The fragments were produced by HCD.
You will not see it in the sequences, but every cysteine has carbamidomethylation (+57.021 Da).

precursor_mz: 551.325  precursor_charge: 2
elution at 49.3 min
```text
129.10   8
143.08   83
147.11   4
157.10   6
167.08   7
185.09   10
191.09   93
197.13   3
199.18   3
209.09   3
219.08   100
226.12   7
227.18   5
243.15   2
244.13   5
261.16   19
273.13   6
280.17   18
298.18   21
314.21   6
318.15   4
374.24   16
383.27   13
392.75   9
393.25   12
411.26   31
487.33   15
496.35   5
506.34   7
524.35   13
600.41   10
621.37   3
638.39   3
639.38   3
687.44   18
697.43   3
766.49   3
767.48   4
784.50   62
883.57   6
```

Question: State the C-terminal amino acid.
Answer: Lysine [K].

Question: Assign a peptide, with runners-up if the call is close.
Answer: SMVPSILINK [0.99]

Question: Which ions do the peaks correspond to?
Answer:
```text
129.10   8 y1-H2O
143.08   83 ?
147.11   4 y1
157.10   6 internal PS-CO
167.08   7 internal PS-H2O
185.09   10 internal PS
191.09   93 a2
197.13   3 internal VP
199.18   3 internal IL-CO
209.09   3 ?
219.08   100 b2
226.12   7 ?
227.18   5 internal IL
243.15   2 y2-H2O
244.13   5 y2-NH3
261.16   19 y2
273.13   6 ?
280.17   18 internal PSI-H2O
298.18   21 internal PSI
314.21   6 internal SIL
318.15   4 b3
374.24   16 y3
383.27   13 ?
392.75   9 y7 2+
393.25   12 ?
411.26   31 internal PSIL
487.33   15 y4
496.35   5 ?
506.34   7 ?
524.35   13 internal PSILI
600.41   10 y5
621.37   3 ?
638.39   3 internal PSILIN
639.38   3 ?
687.44   18 y6
697.43   3 ?
766.49   3 y7-H2O
767.48   4 y7-NH3
784.50   62 y7
883.57   6 y8
```

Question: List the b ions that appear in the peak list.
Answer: b2 and b3.

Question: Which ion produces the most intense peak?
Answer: The annotation at m/z 219.08 is b2, which stands for the first 2 residues (SM), charge 1+.